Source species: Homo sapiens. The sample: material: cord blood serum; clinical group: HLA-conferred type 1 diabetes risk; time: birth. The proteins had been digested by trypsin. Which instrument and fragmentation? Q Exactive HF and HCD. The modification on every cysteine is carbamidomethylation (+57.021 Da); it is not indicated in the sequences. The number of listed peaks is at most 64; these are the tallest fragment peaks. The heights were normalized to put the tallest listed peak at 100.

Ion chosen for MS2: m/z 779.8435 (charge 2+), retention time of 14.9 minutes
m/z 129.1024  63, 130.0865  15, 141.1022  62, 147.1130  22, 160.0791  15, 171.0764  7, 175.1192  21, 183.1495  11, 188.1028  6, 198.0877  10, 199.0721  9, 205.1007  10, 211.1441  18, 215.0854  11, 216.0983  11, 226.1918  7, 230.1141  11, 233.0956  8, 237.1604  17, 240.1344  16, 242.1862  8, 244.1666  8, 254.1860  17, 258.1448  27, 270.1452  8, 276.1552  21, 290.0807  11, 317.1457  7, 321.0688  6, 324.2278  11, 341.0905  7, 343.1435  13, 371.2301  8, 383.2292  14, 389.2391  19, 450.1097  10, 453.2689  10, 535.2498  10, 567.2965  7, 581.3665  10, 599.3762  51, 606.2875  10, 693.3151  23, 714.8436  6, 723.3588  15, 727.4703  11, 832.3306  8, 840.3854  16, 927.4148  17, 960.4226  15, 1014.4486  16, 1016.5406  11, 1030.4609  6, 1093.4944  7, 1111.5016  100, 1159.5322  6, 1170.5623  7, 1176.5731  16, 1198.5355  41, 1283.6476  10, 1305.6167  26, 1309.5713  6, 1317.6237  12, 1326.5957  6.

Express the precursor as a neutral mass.
A neutral mass of 1557.672 Da follows from (m/z − 1.00728) × 2.

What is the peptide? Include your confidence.
MTQSPSSFSASTGDR - secure, 99%

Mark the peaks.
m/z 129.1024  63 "none", 130.0865  15 "none", 141.1022  62 "none", 147.1130  22 "none", 160.0791  15 "none", 171.0764  7 "none", 175.1192  21 "y1", 183.1495  11 "none", 188.1028  6 "none", 198.0877  10 "none", 199.0721  9 "none", 205.1007  10 "a2", 211.1441  18 "none", 215.0854  11 "b2-H2O", 216.0983  11 "none", 226.1918  7 "none", 230.1141  11 "none", 233.0956  8 "b2", 237.1604  17 "none", 240.1344  16 "none", 242.1862  8 "none", 244.1666  8 "none", 254.1860  17 "none", 258.1448  27 "none", 270.1452  8 "none", 276.1552  21 "none", 290.0807  11 "none", 317.1457  7 "TQS internal", 321.0688  6 "none", 324.2278  11 "none", 341.0905  7 "none", 343.1435  13 "b3-H2O", 371.2301  8 "none", 383.2292  14 "none", 389.2391  19 "none", 450.1097  10 "none", 453.2689  10 "none", 535.2498  10 "y5", 567.2965  7 "none", 581.3665  10 "none", 599.3762  51 "none", 606.2875  10 "y6", 693.3151  23 "y7", 714.8436  6 "none", 723.3588  15 "none", 727.4703  11 "none", 832.3306  8 "none", 840.3854  16 "y8", 927.4148  17 "y9", 960.4226  15 "none", 1014.4486  16 "y10", 1016.5406  11 "none", 1030.4609  6 "none", 1093.4944  7 "y11-H2O", 1111.5016  100 "y11", 1159.5322  6 "none", 1170.5623  7 "none", 1176.5731  16 "none", 1198.5355  41 "y12", 1283.6476  10 "none", 1305.6167  26 "none", 1309.5713  6 "y13-NH3", 1317.6237  12 "none", 1326.5957  6 "y13".

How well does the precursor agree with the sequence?
A theoretical m/z of 779.8437 puts the error at -0.3 ppm.

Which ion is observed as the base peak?
m/z 1111.5016, ion y11, the last 11 residues (PSSFSASTGDR), charge 1+.

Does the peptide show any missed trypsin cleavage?
No missed sites.

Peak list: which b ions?
b2.